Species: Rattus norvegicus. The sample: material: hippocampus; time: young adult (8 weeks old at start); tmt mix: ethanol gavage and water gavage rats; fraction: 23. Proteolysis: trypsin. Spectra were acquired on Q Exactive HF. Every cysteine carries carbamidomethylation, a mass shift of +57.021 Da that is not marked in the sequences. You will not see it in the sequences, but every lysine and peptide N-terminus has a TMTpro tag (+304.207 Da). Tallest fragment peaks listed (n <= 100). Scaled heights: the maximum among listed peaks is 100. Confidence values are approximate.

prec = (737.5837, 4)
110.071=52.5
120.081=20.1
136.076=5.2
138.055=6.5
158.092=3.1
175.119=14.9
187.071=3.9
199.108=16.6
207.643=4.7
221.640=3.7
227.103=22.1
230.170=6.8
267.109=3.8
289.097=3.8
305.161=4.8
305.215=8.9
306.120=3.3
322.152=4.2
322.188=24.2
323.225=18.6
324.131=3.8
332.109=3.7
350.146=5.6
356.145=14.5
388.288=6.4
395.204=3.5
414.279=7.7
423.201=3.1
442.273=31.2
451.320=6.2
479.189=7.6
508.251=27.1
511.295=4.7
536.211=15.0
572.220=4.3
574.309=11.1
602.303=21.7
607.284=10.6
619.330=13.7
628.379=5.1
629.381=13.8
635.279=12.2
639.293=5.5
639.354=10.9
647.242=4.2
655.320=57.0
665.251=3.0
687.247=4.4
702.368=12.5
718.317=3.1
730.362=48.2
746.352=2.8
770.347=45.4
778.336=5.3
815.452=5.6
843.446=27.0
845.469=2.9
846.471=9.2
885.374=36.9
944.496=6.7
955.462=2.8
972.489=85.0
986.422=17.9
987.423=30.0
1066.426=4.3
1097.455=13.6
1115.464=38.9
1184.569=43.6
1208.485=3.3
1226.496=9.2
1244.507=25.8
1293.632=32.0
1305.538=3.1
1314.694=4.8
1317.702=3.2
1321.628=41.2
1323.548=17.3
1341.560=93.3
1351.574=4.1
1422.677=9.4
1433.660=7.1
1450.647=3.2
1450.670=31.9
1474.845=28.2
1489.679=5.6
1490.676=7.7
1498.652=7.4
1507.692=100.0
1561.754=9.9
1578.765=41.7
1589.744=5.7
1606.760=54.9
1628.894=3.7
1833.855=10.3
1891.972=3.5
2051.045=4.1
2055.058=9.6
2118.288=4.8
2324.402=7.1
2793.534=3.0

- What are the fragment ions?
  175.119 y1 +R, 322.188 y2 +F, 508.251 y4 +GE, 655.320 y5 +F, 770.347 y6 +D, 885.374 y7 +D, 986.422 y8 +T, 1115.464 y9 +E, 1244.507 y10 +E, 1341.560 y11 +P, 442.273 b1 +H, 221.640 b1(2+), 602.303 b2 +C, 730.362 b3 +Q, 843.446 b4 +L, 972.489 b5 +E, 1184.569 b7 +PD, 1321.628 b8 +H, 1450.670 b9 +E, 1507.692 b10 +G, 1606.760 b11 +V, 158.092 y1-17, 305.161 y2-17, 1097.455 y9-18, 1226.496 y10-18, 1323.548 y11-18, 955.462 b5-17, 1489.679 b10-18, 1490.676 b10-17, 1589.744 b11-17, 414.279 a1, 574.309 a2, 702.368 a3, 815.452 a4, 944.496 a5, 1293.632 a8, 1422.677 a9, 1578.765 a11, 187.071 internal EG, 199.108 internal EP-28, 227.103 internal EP, 267.109 internal HE, 289.097 internal CQ, 306.120 internal HEG-18, 324.131 internal HEG, 332.109 internal TDD, 350.146 internal PDH, 356.145 internal PEE, 423.201 internal HEGV, 479.189 internal EPDH, 536.211 internal PDHEG, 572.220 internal PEETD, 635.279 internal PDHEGV, 687.247 internal PEETDD, 110.071 immonium H, 120.081 immonium F, 305.215 intact tag

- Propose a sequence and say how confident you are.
  HCQLEPDHEGVPEETDDFGEFR, 99%

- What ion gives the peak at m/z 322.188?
  You are looking at y2 at m/z 322.188, which corresponds to the last 2 residues (FR), charge 1+.

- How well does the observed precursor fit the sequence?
  By calculation the m/z is 737.5836, which means an error of +0.2 ppm.

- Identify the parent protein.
  Transportin 3 (Tnpo3, D4AAM0), residues 379 to 400.

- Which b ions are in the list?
  b1, b2, b3, b4, b5, b7, b8, b9, b10 and b11.